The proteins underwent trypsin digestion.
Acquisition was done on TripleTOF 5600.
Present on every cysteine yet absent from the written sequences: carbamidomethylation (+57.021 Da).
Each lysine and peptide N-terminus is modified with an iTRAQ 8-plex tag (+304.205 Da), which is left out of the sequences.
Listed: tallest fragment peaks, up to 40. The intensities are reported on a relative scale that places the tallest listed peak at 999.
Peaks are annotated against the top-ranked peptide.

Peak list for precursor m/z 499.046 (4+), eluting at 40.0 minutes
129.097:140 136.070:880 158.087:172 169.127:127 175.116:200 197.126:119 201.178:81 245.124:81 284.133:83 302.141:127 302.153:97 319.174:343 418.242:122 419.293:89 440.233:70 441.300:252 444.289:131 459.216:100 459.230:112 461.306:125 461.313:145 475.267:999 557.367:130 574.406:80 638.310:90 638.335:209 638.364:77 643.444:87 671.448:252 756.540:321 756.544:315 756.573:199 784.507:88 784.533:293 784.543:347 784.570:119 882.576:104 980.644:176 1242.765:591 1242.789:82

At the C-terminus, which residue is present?
The residue is arginine (R).

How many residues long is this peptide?
The peptide has 15 residues.

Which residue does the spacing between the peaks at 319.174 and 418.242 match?
A difference of 99.068 is observed; it matches valine (V), residue mass 99.068.

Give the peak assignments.
475.27 -> y5, 1242.77 -> b8, 319.17 -> y3, 756.54 -> a4, 784.53 -> b4, 441.30 -> b5^2+, 671.45 -> b3, 638.34 -> y6, 175.12 -> y1, 980.64 -> b6, 461.31 -> b1, 557.37 -> b2-NH3, 302.14 -> y3-NH3, 418.24 -> y4, 643.44 -> a3, 245.12 -> y2-NH3, 574.41 -> b2

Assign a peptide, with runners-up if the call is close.
RIPIPVFDLYGVGSR
Confidence: confident, 99%

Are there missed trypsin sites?
Missed cleavages: 1; C-terminal to R1.

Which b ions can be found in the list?
b1, b2, b3, b4, b5, b6 and b8.

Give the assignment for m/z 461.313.
m/z 461.313 corresponds to b1, i.e. the first residue (R), charge 1+.